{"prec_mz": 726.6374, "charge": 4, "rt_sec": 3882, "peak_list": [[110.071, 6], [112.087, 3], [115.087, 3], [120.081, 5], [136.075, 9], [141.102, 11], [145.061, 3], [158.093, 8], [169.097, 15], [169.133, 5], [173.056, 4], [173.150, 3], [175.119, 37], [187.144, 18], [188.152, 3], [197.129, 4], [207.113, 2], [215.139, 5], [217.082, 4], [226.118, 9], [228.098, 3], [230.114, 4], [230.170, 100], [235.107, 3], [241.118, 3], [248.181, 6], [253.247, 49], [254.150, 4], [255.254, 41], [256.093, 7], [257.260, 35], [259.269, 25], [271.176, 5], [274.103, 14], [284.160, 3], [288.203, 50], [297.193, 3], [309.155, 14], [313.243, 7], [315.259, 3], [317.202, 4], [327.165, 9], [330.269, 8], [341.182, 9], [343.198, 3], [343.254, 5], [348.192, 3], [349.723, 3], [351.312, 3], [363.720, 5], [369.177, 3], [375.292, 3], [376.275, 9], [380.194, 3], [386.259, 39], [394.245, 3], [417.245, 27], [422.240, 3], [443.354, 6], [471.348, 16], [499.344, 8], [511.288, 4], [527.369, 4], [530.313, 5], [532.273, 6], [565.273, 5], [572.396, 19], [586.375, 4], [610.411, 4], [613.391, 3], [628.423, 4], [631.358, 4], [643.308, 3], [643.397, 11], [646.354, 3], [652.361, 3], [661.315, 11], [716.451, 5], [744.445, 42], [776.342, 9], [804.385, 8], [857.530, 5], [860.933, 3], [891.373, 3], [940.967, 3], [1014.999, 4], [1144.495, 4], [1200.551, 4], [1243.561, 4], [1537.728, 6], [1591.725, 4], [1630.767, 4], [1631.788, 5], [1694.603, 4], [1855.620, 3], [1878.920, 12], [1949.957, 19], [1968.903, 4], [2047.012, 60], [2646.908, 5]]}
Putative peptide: GDTIK[+229.1629]LPAGTIAYLVNRDDEDELR
Estimated confidence: very high
Close rivals: nothing close
PTMs: a TMT 6/10/11-plex tag on K5
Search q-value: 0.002
Neutral mass: 2902.520 Da
Stretches of unproven order: G1-D2, I4-K5, G9-T10, A12-R17
Explained peaks: y1 = 175.119 | y2 = 288.203 | y3 = 417.245 | y4 = 532.273 | y5 = 661.315 | y6 = 776.342 | y7 = 891.373 | y13(2+) = 804.385 | y14(2+) = 860.933 | y16 = 1878.920 | y17 = 1949.957 | y18 = 2047.012 | b2 = 173.056 | b3 = 274.103 | b5 = 744.445 | b6 = 857.530 | y1-NH3 = 158.093 | y2-NH3 = 271.176 | y5-H2O = 643.308 | y9-NH3 = 1144.495 | y10-NH3 = 1243.561 | y18-H2O(2+) = 1014.999 | b3-H2O = 256.093 | b4-H2O = 369.177 | b5-H2O(2+) = 363.720 | a2 = 145.061 | a5 = 716.451 | int(PAG) = 226.118 | int(AGT) = 230.114 | int(PAGT) = 327.165 | int(AGTI) = 343.198 | int(IAY) = 348.192 | int(PAGTIA) = 511.288 | int(TIK[+229.1629]) = 572.396 | imm R-NH3 = 112.087 | imm Y = 136.075 | cleaved tag = 230.170

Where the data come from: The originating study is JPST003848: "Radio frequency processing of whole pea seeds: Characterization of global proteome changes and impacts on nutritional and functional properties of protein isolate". This sample is of Lathyrus oleraceus subsp. oleraceus origin. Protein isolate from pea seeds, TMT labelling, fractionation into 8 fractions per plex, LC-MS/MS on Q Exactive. Recorded for this sample: material: seed protein isolate. Digestion enzyme: trypsin. Note that the instrument was Q Exactive.